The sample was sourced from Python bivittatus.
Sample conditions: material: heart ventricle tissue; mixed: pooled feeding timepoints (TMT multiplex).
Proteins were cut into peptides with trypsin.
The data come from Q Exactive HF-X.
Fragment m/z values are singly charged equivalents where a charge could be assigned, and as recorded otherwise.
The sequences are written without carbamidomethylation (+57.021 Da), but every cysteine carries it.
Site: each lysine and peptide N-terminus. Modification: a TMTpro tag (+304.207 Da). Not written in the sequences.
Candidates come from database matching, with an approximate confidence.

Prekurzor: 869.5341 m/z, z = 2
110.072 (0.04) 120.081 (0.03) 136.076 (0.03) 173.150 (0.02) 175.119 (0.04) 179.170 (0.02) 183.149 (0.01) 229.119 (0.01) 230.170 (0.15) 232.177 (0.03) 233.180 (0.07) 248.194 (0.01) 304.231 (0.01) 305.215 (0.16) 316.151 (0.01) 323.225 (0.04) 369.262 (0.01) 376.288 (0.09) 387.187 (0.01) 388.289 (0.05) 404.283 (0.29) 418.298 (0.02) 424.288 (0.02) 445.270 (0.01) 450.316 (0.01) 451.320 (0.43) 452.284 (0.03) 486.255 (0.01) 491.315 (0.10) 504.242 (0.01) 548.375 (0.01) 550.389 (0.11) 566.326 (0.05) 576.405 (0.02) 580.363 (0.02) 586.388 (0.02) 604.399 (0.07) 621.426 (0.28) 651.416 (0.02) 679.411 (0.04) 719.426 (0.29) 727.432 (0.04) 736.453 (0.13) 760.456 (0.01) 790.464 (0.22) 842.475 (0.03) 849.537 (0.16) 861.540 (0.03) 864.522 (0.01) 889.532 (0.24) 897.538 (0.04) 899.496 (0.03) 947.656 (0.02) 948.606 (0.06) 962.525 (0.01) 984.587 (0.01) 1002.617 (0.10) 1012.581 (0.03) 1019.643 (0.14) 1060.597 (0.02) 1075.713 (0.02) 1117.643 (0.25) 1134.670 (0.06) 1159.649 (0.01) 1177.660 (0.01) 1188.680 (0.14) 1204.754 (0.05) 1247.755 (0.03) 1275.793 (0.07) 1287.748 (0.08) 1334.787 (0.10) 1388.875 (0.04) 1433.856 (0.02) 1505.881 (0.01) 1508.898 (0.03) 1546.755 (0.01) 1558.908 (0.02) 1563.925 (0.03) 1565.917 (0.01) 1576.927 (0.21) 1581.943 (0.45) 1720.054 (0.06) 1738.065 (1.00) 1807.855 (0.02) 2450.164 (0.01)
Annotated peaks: y1 = 451.320, y2 = 550.389, y3 = 621.426, y4 = 736.453, y5 = 849.537, y6 = 948.606, y7 = 1019.643, y8 = 1134.670, y9 = 1247.755, y10 = 1334.787, b1 = 404.283, b2 = 491.315, b3 = 604.399, b4 = 719.426, b5 = 790.464, b6 = 889.532, b7 = 1002.617, b8 = 1117.643, b9 = 1188.680, b10 = 1287.748, b3-18 = 586.388, a1 = 376.288, a3 = 576.405, a6 = 861.540, p = 1738.065, internal-LD = 229.119, internal-SLD = 316.151, internal-SLDA = 387.187, whole tag = 305.215
First choice: VSLDAVLDAVK
Confidence in the match: 99%
Could also be: -
Mods: only the fixed ones
Molecular formula: C66[13C]14H138N14[15N]4O23
Theoretical neutral mass: 1737.0533 Da
Precursor error: +0.2 ppm
Backbone bonds with an ion: 10 of 10
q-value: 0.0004
Protein match: Peroxiredoxin-like 2A (FAM213A, A0A9F5MRE5)
Residues: 277-287